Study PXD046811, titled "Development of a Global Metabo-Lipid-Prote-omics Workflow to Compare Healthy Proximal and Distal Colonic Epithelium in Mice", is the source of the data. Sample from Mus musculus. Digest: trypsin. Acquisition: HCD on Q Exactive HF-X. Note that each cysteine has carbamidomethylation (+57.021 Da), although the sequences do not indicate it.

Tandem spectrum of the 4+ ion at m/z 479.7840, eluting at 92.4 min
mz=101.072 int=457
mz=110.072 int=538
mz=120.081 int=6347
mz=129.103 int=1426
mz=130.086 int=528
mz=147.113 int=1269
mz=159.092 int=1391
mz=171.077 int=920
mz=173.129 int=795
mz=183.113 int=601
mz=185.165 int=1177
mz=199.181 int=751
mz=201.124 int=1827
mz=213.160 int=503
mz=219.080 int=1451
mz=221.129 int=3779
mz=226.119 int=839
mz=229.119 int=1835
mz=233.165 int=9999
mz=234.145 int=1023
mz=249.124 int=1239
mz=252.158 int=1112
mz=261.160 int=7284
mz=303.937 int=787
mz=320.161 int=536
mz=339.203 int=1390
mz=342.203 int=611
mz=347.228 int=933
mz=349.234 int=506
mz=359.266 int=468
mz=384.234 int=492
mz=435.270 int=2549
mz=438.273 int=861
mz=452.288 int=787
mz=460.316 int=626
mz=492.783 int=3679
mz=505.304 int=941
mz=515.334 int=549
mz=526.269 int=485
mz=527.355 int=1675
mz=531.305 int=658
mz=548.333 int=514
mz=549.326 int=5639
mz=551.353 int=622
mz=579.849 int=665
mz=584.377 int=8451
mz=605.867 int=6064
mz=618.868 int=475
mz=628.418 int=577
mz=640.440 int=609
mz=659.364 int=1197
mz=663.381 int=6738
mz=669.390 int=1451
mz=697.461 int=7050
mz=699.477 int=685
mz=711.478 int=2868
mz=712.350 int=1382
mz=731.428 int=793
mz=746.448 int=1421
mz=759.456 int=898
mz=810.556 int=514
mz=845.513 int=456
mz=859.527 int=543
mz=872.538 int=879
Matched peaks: 147.113 is y1; 234.145 is y2; 347.228 is y3; 460.316 is y4; 731.428 is y7; 859.527 is y8; 579.849 is y10^2; 384.234 is b4; 531.305 is b5; 659.364 is b6; 129.103 is y1-H2O; 130.086 is y1-NH3; 101.072 is immonium Q; 120.081 is immonium F; 159.092 is immonium W
Possible peptides: {"GRLGFQVWLKN[+0.9840]GVILSK": 0.85}
Modified residues: deamidation on N11 | Molecular formula: C90H146N24O22 | Monoisotopic mass: 1915.1044 Da | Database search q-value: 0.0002 | From protein: Transgelin (Tagln, P37804) | Location: 48-64 | Species: Mus musculus